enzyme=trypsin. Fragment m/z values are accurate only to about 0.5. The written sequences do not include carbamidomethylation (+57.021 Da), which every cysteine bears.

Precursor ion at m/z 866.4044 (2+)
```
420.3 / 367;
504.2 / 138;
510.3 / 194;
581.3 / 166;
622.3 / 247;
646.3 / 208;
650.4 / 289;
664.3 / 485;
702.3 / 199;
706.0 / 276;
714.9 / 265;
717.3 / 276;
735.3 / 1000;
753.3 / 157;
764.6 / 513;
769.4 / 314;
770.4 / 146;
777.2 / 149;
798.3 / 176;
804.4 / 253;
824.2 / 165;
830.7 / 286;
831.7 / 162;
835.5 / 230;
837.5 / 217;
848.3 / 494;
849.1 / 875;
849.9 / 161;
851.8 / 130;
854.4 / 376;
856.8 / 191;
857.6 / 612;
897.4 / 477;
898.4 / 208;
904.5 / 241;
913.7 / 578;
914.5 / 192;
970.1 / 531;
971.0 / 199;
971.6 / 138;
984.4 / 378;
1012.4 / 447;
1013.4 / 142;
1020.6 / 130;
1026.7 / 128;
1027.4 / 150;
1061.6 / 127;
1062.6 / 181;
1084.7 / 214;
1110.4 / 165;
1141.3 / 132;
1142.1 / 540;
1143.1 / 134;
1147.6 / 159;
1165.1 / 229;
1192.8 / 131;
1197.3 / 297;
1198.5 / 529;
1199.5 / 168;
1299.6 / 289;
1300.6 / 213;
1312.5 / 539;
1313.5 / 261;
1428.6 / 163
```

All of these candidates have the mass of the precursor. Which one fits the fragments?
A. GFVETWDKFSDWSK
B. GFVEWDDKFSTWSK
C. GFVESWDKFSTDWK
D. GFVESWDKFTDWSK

Pick A, GFVETWDKFSDWSK.

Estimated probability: 99%
Ion assignments: 420.3 = y3 | 622.3 = y5 | 650.4 = y10(2+) | 702.3 = b6-H2O | 714.9 = y11(2+) | 764.6 = y12(2+) | 769.4 = y6 | 770.4 = y6 13C | 857.6 = precursor-H2O(2+) | 897.4 = y7 | 898.4 = y7 13C | 1012.4 = y8 | 1013.4 = y8 13C | 1110.4 = b9 | 1198.5 = y9 | 1199.5 = y9 13C | 1299.6 = y10 | 1300.6 = y10 13C | 1312.5 = b11 | 1313.5 = b11 13C | 1428.6 = y11